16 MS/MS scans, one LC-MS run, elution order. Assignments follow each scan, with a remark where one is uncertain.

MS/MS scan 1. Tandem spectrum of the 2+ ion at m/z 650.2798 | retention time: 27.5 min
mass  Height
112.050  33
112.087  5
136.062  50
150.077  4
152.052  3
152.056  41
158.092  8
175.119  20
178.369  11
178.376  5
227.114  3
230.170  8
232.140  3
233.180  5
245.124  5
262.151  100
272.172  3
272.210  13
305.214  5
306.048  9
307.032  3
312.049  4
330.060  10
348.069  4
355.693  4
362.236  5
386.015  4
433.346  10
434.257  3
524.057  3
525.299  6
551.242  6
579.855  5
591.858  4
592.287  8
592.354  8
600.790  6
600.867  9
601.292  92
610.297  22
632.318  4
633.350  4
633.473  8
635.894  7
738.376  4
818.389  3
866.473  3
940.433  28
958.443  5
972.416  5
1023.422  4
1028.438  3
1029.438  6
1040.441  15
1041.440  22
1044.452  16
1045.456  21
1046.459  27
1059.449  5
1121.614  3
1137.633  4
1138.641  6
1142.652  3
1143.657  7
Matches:
  [+304.2071]-GYGS[+79.9663]SSDSR (0.95)
Precursor neutral mass: 1298.545 Da
What each peak is: 262.15: y2; 601.29: precursor-H3PO4(2+); 940.43: b7-H3PO4; 175.12: y1; 158.09: y1-NH3; 525.30: b2; 551.24: y5; 112.09: imm. R-NH3; 362.24: b1; 245.12: y2-NH3; 305.21: whole tag; 738.38: b5-H3PO4

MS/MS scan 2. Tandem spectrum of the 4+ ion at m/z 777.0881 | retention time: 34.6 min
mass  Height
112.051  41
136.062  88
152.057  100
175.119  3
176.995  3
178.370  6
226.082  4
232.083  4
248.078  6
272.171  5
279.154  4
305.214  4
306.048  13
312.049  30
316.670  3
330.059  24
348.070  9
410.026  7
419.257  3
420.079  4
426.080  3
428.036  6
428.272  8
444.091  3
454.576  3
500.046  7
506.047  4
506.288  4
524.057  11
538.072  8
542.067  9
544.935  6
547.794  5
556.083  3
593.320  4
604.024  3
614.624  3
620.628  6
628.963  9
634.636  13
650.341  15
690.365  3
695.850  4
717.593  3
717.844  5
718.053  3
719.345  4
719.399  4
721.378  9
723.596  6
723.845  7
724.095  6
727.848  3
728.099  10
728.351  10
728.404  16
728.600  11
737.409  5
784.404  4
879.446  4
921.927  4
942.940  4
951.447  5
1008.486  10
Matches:
  [+304.2071]-GGSSGATGEPGDS[+79.9663]S[+79.9663]DREPGRPSGDRPR (0.90)
Precursor neutral mass: 3104.323 Da
What each peak is: 650.34: b5; 1008.49: b9; 721.38: b6; 428.27: y3; 547.79: y10(2+); 272.17: y2; 593.32: b4; 506.29: b3; 879.45: b8; 784.40: y7; 305.21: whole tag; 419.26: b2; 690.37: y12(2+); 175.12: y1

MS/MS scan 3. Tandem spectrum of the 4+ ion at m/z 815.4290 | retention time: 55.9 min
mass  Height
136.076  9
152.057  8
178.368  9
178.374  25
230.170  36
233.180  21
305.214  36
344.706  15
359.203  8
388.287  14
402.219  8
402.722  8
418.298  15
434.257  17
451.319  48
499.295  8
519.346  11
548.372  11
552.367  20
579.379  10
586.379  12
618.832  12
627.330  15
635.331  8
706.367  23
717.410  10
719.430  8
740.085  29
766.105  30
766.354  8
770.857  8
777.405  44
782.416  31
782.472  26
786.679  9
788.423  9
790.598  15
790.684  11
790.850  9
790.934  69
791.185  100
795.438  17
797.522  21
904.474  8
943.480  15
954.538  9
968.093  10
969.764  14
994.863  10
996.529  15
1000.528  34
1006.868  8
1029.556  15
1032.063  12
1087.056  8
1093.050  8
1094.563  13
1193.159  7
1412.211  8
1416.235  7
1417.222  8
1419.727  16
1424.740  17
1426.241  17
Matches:
  [+304.2071]-ENSAAPS[+79.9663]PGRPQSASPAK[+304.2071]EEQK[+304.2071] (0.90)
Precursor neutral mass: 3257.687 Da
What each peak is: 791.19: precursor-H3PO4(4+) M+1; 790.93: precursor-H3PO4(4+); 451.32: y1; 777.41: b5; 305.21: whole tag; 740.09: y15(3+); 706.37: b4; 434.26: b1; 627.33: b10-H3PO4(2+); 943.48: b7-H3PO4; 579.38: y2; 954.54: y12(2+); 635.33: b3; 904.47: y20(3+); 719.43: y7(2+)

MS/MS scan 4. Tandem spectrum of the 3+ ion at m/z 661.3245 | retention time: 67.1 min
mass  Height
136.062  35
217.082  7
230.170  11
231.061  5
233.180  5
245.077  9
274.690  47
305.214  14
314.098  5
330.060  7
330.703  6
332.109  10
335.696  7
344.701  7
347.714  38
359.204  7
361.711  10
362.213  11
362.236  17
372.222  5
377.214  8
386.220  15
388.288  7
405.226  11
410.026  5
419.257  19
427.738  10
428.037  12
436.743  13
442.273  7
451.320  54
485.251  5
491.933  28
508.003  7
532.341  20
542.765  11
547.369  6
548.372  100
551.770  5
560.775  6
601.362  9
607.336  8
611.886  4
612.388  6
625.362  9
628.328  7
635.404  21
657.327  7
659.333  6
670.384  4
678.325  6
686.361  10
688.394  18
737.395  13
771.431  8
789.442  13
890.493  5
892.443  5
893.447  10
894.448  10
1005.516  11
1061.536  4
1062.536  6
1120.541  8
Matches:
  [+304.2071]-NLS[+79.9663]STTDDESPK[+304.2071] (0.70)
  [+304.2071]-NLSS[+79.9663]TTDDESPK[+304.2071] (0.25)
Precursor neutral mass: 1980.952 Da
What each peak is, assuming the first: 548.37: y2; 451.32: y1; 274.69: y2(2+); 635.40: y3; 532.34: b2; 419.26: b1; 688.39: b4-H3PO4; 305.21: whole tag; 789.44: b5-H3PO4; 1005.52: b7-H3PO4; 332.11: TDD internal; 601.36: b3-H3PO4; 1120.54: b8-H3PO4; 890.49: b6-H3PO4; 314.10: TDD-H2O internal

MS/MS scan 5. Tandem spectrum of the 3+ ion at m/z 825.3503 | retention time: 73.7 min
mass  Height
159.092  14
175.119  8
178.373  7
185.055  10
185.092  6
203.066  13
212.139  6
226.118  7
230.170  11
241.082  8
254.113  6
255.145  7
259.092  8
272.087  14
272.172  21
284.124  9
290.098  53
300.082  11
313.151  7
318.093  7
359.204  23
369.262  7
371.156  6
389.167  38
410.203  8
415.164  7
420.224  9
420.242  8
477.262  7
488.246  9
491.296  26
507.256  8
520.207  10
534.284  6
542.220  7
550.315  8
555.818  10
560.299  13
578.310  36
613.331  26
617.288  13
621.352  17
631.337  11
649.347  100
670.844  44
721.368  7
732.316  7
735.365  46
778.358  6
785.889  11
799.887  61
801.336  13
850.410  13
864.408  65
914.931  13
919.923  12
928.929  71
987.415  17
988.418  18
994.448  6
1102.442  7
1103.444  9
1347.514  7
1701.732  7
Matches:
  [+304.2071]-K[+304.2071]EDEDDEEEEMVS[+79.9663]DS (0.95)
  [+304.2071]-K[+304.2071]EDEDDEEEEMVSDS[+79.9663] (0.05)
Precursor neutral mass: 2473.029 Da
What each peak is, assuming the first: 928.93: b10(2+); 864.41: b9(2+); 799.89: b8(2+); 290.10: y3-H3PO4; 735.37: b7(2+); 670.84: b6(2+); 389.17: y4-H3PO4; 613.33: b5(2+); 491.30: b3(2+); 203.07: y2-H2O; 919.92: b10-H2O(2+); 520.21: y5-H3PO4; 555.82: b4(2+); 259.09: EE internal; 241.08: EE-H2O internal; 369.26: b1(2+); 994.45: b11(2+)

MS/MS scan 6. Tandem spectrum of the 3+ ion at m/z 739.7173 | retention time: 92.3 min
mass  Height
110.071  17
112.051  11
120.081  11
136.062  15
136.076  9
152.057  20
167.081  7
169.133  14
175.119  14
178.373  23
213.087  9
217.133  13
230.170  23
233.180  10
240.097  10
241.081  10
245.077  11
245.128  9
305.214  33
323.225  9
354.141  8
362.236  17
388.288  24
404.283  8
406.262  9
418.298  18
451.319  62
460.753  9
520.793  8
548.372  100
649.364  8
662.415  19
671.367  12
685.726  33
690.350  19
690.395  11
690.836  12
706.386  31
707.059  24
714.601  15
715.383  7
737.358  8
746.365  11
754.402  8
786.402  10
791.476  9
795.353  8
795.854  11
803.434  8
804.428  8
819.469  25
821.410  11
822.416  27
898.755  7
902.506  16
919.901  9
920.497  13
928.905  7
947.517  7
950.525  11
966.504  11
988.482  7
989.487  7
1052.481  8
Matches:
  [+304.2071]-LC[+57.0215]AGIM[+15.9949]ITAS[+79.9663]HNPK[+304.2071] (0.65)
  [+304.2071]-LC[+57.0215]AGIM[+15.9949]IT[+79.9663]ASHNPK[+304.2071] (0.30)
Precursor neutral mass: 2216.130 Da
What each peak is, assuming the first: 548.37: y2; 451.32: y1; 305.21: whole tag; 706.39: b4; 819.47: b5; 707.06: precursor-H3PO4(3+); 662.42: y3; 418.30: b1; 110.07: imm. H; 902.51: b6-CH4SO; 690.84: y9-H2O(2+); 966.50: b6; 786.40: b12-H3PO4(2+); 791.48: a5; 520.79: y7-H3PO4(2+); 649.36: b3

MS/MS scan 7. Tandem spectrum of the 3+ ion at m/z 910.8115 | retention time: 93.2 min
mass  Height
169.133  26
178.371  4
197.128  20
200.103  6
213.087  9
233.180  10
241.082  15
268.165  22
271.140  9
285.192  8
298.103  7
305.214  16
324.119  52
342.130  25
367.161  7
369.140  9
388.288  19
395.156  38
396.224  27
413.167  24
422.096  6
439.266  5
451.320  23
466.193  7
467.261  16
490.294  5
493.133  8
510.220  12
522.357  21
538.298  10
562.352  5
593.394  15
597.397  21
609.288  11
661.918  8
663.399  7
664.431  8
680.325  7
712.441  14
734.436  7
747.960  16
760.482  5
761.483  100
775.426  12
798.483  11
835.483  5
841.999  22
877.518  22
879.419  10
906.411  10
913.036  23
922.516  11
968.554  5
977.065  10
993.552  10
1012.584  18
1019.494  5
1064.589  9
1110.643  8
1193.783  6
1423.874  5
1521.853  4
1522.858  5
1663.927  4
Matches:
  [+42.0106]-S[+79.9663]ETAPVAQAASTATEK[+304.2071]PAAAK[+304.2071] (0.95)
  [+42.0106]-SET[+79.9663]APVAQAASTATEK[+304.2071]PAAAK[+304.2071] (0.05)
Precursor neutral mass: 2729.413 Da
What each peak is, assuming the first: 761.48: y5; 396.22: PVAQ internal; 169.13: PV-CO internal; 342.13: b3-H3PO4; 413.17: b4-H3PO4; 913.04: y13(2+); 451.32: y1; 268.17: APV internal; 877.52: y12(2+); 842.00: y11(2+); 597.40: y6(2+); 522.36: y2; 197.13: PV internal; 1012.58: y15(2+); 467.26: PVAQA internal; 305.21: whole tag; 747.96: y9(2+); 241.08: b2-H3PO4; 593.39: y3; 712.44: y8(2+); 510.22: b5-H3PO4; 609.29: b6-H3PO4; 798.48: y10(2+); 977.07: y14(2+); 538.30: PVAQAA internal; 879.42: b9-H3PO4; 271.14: AQA internal; 664.43: y4; 1110.64: y17(2+); 493.13: b4-H2O; 661.92: y7(2+); 663.40: TEK[+304.2071] internal; 680.33: b7-H3PO4; 734.44: ATEK[+304.2071] internal; 200.10: AQ internal; 422.10: b3-H2O; 1193.78: y6; 562.35: EK[+304.2071] internal; 968.55: y14-NH3(2+); 1423.87: y8

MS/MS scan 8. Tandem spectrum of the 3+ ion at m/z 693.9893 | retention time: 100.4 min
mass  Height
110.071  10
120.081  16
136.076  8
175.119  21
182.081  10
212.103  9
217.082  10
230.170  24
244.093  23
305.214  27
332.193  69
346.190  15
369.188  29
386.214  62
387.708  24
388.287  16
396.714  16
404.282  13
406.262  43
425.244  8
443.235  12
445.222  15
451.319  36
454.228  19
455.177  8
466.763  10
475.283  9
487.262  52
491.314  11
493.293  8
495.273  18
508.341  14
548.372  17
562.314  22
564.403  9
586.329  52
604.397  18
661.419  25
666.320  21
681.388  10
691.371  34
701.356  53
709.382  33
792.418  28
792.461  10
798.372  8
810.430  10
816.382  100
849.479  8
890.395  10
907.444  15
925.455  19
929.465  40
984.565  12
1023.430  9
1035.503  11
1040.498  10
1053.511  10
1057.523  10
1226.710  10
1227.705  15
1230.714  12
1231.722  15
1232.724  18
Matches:
  [+304.2071]-TSS[+79.9663]FTDQLDDVTPNR (0.95)
Precursor neutral mass: 2078.946 Da
What each peak is: 816.38: y7; 386.21: y3; 701.36: y6; 586.33: y5; 487.26: y4; 406.26: b1; 929.47: y8; 709.38: b4-H3PO4; 369.19: y3-NH3; 305.21: whole tag; 244.09: DQ internal; 562.31: b3-H3PO4; 175.12: y1; 925.46: b6-H3PO4; 120.08: imm. F; 810.43: b5-H3PO4; 217.08: TD internal; 1053.51: b7-H3PO4; 1057.52: y9; 890.40: b5-H2O; 1040.50: y9-NH3; 212.10: PN internal; 1023.43: b6; 475.28: b2-H2O; 493.29: b2; 798.37: y7-H2O

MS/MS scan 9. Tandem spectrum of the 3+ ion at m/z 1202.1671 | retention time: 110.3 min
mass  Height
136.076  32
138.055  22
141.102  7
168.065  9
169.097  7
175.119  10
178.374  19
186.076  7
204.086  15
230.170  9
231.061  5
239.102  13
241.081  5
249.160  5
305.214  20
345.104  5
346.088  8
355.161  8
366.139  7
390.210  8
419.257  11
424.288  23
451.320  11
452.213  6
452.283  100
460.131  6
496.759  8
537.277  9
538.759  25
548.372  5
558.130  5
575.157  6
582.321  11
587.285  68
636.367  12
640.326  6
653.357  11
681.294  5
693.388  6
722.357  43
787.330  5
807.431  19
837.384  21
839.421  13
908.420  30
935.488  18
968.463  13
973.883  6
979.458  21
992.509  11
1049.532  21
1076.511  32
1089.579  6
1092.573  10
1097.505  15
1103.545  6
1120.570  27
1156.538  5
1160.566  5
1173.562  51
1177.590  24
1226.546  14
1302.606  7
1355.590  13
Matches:
  [+304.2071]-FPSGNQGGAGPSQGSGGGTGGS[+79.9663]VYTEDNDDDLYG (0.25)
  [+304.2071]-FPSGNQGGAGPS[+79.9663]QGSGGGTGGSVYTEDNDDDLYG (0.20)
  [+304.2071]-FPSGNQGGAGPSQGS[+79.9663]GGGTGGSVYTEDNDDDLYG (0.15)
  [+304.2071]-FPSGNQGGAGPSQGSGGGT[+79.9663]GGSVYTEDNDDDLYG (0.10)
  other (0.30)
Precursor neutral mass: 3603.479 Da
What each peak is, assuming the first: 452.28: b1; 136.08: imm. Y; 1120.57: b9; 1177.59: b10; 424.29: a1; 1049.53: b8; 305.21: whole tag; 807.43: b5; 935.49: b6; 239.10: y2; 636.37: b3; 992.51: b7; 1092.57: a9; 346.09: DDD internal; 460.13: DNDD internal; 693.39: b4; 1103.55: b9-NH3; 345.10: DND internal; 1160.57: b10-NH3

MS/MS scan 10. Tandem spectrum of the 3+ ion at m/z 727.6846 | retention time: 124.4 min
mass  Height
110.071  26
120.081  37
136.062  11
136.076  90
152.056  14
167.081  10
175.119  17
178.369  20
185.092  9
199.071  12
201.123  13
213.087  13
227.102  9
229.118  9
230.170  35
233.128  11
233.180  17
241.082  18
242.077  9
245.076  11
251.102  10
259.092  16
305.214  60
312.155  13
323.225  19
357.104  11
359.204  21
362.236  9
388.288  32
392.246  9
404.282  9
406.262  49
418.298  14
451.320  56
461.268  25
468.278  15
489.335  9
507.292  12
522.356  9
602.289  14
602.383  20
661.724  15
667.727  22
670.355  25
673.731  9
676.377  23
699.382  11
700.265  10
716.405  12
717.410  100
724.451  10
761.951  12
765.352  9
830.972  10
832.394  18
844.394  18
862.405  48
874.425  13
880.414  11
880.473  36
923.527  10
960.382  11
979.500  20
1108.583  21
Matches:
  [+304.2071]-TPVDYIDLPYSSS[+79.9663]PSR (0.70)
  [+304.2071]-TPVDYIDLPYS[+79.9663]SSPSR (0.15)
  [+304.2071]-TPVDYIDLPYSS[+79.9663]SPSR (0.10)
Precursor neutral mass: 2180.032 Da
What each peak is, assuming the first: 717.41: b4; 136.08: imm. Y; 305.21: whole tag; 406.26: b1; 862.41: y8-H3PO4; 880.47: b5; 359.20: y3; 1108.58: b7; 602.38: b3; 175.12: y1; 602.29: y6-H3PO4; 312.16: PVD internal; 960.38: y8; 700.27: y6; 765.35: y7-H3PO4

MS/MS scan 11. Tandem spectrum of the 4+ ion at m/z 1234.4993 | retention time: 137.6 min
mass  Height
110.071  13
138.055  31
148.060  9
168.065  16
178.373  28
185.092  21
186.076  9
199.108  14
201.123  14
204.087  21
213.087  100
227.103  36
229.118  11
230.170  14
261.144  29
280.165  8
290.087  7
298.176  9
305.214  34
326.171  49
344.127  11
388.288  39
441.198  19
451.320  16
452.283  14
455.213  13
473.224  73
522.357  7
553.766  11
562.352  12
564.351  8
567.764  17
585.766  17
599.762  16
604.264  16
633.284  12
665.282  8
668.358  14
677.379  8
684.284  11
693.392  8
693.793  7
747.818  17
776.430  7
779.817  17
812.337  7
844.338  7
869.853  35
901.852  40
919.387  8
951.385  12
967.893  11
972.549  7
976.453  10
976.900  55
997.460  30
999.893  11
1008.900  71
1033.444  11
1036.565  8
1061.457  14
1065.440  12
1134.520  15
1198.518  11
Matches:
  [+304.2071]-FSEM[+15.9949]MDHMGGDEDVDLPEVDGADDDSQDS[+79.9663]DDEK[+304.2071]MPDLE (0.45)
  [+304.2071]-FSEM[+15.9949]MDHMGGDEDVDLPEVDGADDDS[+79.9663]QDSDDEK[+304.2071]MPDLE (0.30)
  [+304.2071]-FSEMM[+15.9949]DHMGGDEDVDLPEVDGADDDS[+79.9663]QDSDDEK[+304.2071]MPDLE (0.15)
Precursor neutral mass: 4933.968 Da
What each peak is, assuming the first: 473.22: y4; 1008.90: b15(2+); 326.17: DLP internal; 901.85: b13(2+); 305.21: whole tag; 997.46: b6-CH4SO; 261.14: y2; 441.20: PEVD internal; 779.82: b11(2+); 604.26: y5; 599.76: b7(2+); 1134.52: b7-CH4SO; 668.36: b3; 452.28: b1; 1061.46: b6; 455.21: y4-H2O; 110.07: imm. H; 951.39: b14(2+); 1065.44: b16(2+); 344.13: MPD internal; 999.89: b15-H2O(2+); 1198.52: b7; 148.06: y1; 665.28: b8(2+); 677.38: DEK[+304.2071] internal; 693.39: EK[+304.2071]M internal; 1036.57: y6; 776.43: K[+304.2071]MPD internal; 693.79: b9(2+); 844.34: b12(2+)

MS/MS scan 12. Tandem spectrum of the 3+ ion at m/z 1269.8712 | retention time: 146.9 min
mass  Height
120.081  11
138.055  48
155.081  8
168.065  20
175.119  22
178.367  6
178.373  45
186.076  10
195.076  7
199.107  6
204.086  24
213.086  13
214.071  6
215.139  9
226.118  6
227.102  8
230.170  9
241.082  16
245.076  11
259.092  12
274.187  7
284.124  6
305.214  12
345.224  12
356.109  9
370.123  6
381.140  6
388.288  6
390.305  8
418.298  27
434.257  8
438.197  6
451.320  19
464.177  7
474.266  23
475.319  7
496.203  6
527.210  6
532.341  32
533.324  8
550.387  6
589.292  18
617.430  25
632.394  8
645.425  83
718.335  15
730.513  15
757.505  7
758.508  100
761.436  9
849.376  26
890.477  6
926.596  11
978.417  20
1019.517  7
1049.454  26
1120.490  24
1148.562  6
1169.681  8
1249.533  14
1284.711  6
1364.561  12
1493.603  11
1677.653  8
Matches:
  [+304.2071]-LGGLLPAGGENGPEAT[+79.9663]DVS[+79.9663]DEDEAAEMEDEAVR (0.99)
Precursor neutral mass: 3806.592 Da
What each peak is: 758.51: b5; 645.43: b4; 532.34: b3; 418.30: b1; 1049.45: y9; 849.38: y7; 617.43: a4; 1120.49: y10; 474.27: y4; 175.12: y1; 978.42: y8; 589.29: y5; 718.34: y6; 730.51: a5; 1249.53: y11; 305.21: whole tag; 1364.56: y12; 345.22: y3; 926.60: b7; 245.08: DE internal; 1493.60: y13; 1169.68: b10; 155.08: GP internal; 1677.65: y15-H3PO4; 227.10: PE internal; 390.31: a1; 274.19: y2; 475.32: b2; 284.12: GPE internal; 226.12: PAG internal; 199.11: PE-CO internal

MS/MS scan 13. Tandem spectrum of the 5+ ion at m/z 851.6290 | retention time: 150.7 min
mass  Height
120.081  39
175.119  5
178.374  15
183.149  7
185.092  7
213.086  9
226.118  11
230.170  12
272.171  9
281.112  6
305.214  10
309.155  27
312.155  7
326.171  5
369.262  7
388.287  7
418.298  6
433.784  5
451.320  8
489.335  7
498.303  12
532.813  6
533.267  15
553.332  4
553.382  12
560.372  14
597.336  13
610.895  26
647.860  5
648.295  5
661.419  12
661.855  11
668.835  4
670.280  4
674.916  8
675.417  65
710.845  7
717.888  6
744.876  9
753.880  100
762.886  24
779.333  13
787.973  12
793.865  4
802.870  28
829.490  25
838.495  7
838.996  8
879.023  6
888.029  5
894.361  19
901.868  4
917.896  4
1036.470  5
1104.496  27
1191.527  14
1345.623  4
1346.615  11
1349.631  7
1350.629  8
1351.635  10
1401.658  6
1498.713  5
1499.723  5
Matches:
  [+304.2071]-LAALK[+304.2071]DEPQTVPDVPSFGDS[+79.9663]PPLSPIDMDTQER (0.65)
  [+304.2071]-LAALK[+304.2071]DEPQTVPDVPS[+79.9663]FGDSPPLSPIDMDTQER (0.15)
  [+304.2071]-LAALK[+304.2071]DEPQT[+79.9663]VPDVPSFGDSPPLSPIDMDTQER (0.15)
Precursor neutral mass: 4253.109 Da
What each peak is, assuming the first: 675.42: b7(2+); 120.08: imm. F; 1104.50: y9; 610.90: b6(2+); 829.49: b10-H2O(2+); 894.36: y7; 533.27: y4; 560.37: b3; 1191.53: y10; 779.33: y6; 661.42: LK[+304.2071]D internal; 553.38: b5(2+); 787.97: b9(2+); 226.12: PQ internal; 305.21: whole tag; 213.09: PD internal; 839.00: b10(2+) M+1; 838.50: b10(2+); 185.09: PS internal; 312.16: VPD internal; 489.34: b2; 418.30: b1; 879.02: b11-H2O(2+); 1401.66: y12; 1499.72: y13 M+1; 1498.71: y13; 888.03: b11(2+); 175.12: y1; 648.30: y5; 326.17: PID internal

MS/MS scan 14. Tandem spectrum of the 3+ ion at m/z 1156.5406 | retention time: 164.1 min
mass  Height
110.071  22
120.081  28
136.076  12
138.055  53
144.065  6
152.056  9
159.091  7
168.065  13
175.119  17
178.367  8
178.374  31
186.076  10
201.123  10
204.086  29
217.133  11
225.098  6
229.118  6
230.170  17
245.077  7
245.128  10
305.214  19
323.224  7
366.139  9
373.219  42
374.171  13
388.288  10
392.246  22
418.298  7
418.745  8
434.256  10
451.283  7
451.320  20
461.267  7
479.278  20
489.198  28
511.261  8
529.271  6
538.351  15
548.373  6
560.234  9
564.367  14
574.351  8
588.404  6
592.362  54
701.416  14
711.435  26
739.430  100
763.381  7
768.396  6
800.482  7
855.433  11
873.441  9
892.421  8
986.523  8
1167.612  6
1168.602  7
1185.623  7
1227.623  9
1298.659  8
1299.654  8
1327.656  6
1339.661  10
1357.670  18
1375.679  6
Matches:
  [+304.2071]-SSLFPFEDAFLDDSHGDQALSSGLSS[+79.9663]PTR (0.80)
  [+304.2071]-SSLFPFEDAFLDDSHGDQALSSGLS[+79.9663]SPTR (0.05)
  other (0.15)
Precursor neutral mass: 3466.600 Da
What each peak is, assuming the first: 739.43: b4; 592.36: b3; 373.22: y3; 489.20: PFED internal; 120.08: imm. F; 711.44: a4; 110.07: imm. H; 392.25: b1; 479.28: b2; 305.21: whole tag; 1357.67: y14-H3PO4; 175.12: y1; 564.37: a3; 374.17: PFE internal; 217.13: FP-CO internal; 201.12: SL internal; 245.13: FP internal; 1227.62: b8; 560.23: PFEDA internal; 873.44: y9-H3PO4; 986.52: y10-H3PO4; 1299.65: b9 M+1; 574.35: b3-H2O; 1298.66: b9; 461.27: b2-H2O; 245.08: ED internal; 451.28: a2; 1185.62: y12-H3PO4; 229.12: LD internal; 529.27: y5-H3PO4; 225.10: SH internal

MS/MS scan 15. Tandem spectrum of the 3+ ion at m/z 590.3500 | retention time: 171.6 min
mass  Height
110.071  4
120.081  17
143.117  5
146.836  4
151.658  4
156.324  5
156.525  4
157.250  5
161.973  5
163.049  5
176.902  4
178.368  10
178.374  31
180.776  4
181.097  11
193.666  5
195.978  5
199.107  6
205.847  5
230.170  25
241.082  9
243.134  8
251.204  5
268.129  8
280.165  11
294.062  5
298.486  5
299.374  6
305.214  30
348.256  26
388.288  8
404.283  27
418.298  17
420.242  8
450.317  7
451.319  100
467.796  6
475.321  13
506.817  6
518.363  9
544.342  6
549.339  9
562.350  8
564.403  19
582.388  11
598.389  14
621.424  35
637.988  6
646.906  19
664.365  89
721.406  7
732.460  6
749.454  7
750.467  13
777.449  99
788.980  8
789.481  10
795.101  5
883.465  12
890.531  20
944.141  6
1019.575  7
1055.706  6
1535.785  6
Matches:
  [+304.2071]-LMDLLEEGLK[+304.2071] (0.99)
Precursor neutral mass: 1768.028 Da
What each peak is: 451.32: y1; 777.45: b4; 664.37: b3; 621.42: y3; 305.21: whole tag; 890.53: b5; 564.40: y2; 418.30: b1; 750.47: y4; 549.34: b2; 243.13: LE internal; 1019.58: b6; 749.45: a4; 732.46: y4-H2O; 544.34: y7-H2O(2+)

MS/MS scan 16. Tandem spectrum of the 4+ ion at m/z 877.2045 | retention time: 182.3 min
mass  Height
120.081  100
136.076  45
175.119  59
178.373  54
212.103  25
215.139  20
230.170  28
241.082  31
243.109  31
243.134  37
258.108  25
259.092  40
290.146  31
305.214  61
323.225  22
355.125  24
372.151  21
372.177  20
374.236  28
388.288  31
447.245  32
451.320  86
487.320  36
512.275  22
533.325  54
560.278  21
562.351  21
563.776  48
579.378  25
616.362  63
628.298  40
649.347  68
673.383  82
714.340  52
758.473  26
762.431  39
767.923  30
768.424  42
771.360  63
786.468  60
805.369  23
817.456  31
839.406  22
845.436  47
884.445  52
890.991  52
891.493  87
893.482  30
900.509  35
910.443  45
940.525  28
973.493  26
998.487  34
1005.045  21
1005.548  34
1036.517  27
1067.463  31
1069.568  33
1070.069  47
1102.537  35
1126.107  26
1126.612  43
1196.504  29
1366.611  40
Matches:
  [+304.2071]-S[+79.9663]LEGLNQELEEVFVK[+304.2071]EQGEEELLR (0.99)
Precursor neutral mass: 3504.789 Da
What each peak is: 120.08: imm. F; 891.49: y12(2+) M+1; 673.38: b4-H3PO4; 616.36: b3-H3PO4; 771.36: b4; 305.21: whole tag; 786.47: b5-H3PO4; 175.12: y1; 884.45: b5; 890.99: y12(2+); 714.34: b3; 845.44: y7; 1070.07: y15(2+) M+1; 1126.61: y16(2+) M+1; 768.42: y10(2+) M+1; 487.32: b2-H3PO4; 1102.54: y9; 900.51: b6-H3PO4; 1005.55: y14(2+) M+1; 998.49: b6; 1069.57: y15(2+); 817.46: y11(2+); 767.92: y10(2+); 940.53: y13(2+); 973.49: y8; 1126.11: y16(2+); 372.15: NQE internal; 1005.05: y14(2+); 372.18: ELE internal

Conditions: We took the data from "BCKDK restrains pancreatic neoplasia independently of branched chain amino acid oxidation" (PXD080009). Organism(s): Mus musculus. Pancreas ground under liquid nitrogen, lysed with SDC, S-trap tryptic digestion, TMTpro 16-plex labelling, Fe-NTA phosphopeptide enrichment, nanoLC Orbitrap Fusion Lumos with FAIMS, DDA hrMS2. Experimental condition: material: pancreas tissue; extract: phosphopeptide enrichment (Fe-NTA). Proteins were proteolysed with trypsin. The fragmentation method was HCD, and the measurements were made on Orbitrap Fusion Lumos.